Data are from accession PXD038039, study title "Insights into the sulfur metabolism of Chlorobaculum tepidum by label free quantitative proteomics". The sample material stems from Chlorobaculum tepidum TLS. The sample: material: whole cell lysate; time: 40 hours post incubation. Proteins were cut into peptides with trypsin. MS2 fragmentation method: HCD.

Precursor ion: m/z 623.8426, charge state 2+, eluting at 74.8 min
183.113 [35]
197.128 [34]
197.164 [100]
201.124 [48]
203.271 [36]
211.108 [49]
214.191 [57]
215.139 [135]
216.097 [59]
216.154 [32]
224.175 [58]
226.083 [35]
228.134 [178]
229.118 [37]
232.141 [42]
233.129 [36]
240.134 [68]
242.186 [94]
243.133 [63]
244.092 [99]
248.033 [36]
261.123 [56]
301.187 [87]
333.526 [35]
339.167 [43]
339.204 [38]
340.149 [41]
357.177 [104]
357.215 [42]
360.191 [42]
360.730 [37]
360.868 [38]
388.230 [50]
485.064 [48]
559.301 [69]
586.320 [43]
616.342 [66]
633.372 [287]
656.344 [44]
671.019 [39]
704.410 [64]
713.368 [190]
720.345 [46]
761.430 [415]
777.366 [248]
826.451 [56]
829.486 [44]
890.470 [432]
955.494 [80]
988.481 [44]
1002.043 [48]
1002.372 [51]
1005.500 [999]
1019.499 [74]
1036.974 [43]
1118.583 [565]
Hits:
1. KLDEGAPYVVR (prob. 0.99)
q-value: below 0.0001
Protein's organism: Chlorobaculum tepidum
Measured neutral mass: 1245.671 Da
Stretches of unproven order: P7-R11
Peak identities:
* 1005.500 = y9
* 1118.583 = y10
* 890.470 = y8
* 761.430 = y7
* 633.372 = y5
* 242.186 = b2
* 955.494 = b9-H2O
* 616.342 = y5-NH3
* 704.410 = y6
* 224.175 = b2-H2O
* 214.191 = a2
* 261.123 = internal PY
* 201.124 = internal LD-CO
* 988.481 = y9-NH3
* 357.215 = b3
* 360.191 = internal PYV
* 339.204 = b3-H2O
* 229.118 = internal LD
* 233.129 = internal PY-CO